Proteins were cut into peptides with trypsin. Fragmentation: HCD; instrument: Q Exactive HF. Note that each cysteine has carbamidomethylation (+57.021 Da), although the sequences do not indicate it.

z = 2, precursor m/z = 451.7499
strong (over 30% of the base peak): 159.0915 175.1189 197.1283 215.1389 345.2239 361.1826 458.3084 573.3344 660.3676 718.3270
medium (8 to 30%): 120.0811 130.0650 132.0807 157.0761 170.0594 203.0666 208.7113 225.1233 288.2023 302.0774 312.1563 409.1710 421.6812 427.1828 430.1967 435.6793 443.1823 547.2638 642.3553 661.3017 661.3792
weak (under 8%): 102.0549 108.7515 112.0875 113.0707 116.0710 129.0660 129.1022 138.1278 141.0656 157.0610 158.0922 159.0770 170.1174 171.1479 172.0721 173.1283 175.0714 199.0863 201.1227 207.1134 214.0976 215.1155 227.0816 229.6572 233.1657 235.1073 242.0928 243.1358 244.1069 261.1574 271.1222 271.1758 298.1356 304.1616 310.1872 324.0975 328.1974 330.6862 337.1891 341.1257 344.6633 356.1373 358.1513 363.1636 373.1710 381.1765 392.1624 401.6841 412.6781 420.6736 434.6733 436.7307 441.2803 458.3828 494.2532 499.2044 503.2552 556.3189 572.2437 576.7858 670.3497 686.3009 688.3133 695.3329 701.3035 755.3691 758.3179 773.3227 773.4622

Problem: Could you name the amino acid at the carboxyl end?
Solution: Arginine, R.

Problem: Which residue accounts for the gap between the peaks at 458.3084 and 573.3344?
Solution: The gap comes to 115.0260. The residue that fits is aspartate (D), residue mass 115.0269.

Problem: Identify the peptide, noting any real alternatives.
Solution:
1) ELSDLGIR: 0.99

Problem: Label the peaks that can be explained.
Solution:
* 660.3676 = y6+
* 345.2239 = y3+
* 458.3084 = y4+
* 215.1389 = a2+
* 175.1189 = y1+
* 573.3344 = y5+
* 225.1233 = b2-H2O+
* 203.0666 = internal SD
* 427.1828 = b4-H2O+
* 312.1563 = b3-H2O+
* 288.2023 = y2+
* 642.3553 = y6-H2O+
* 158.0922 = y1-NH3+
* 175.0714 = internal SD-CO
* 201.1227 = internal LS
* 102.0549 = a1+
* 243.1358 = b2+
* 328.1974 = y3-NH3+
* 441.2803 = y4-NH3+
* 173.1283 = internal LS-CO
* 373.1710 = internal SDLG
* 112.0875 = imm R-NH3
* 271.1758 = y2-NH3+
* 229.6572 = y4++
* 330.6862 = y6++

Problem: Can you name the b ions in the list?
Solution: b2.

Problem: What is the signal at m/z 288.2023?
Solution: The signal at m/z 288.2023 is annotated y2+: the last 2 residues (IR), charge 1+.

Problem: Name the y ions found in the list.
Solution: y1, y2, y3, y4, y5 and y6.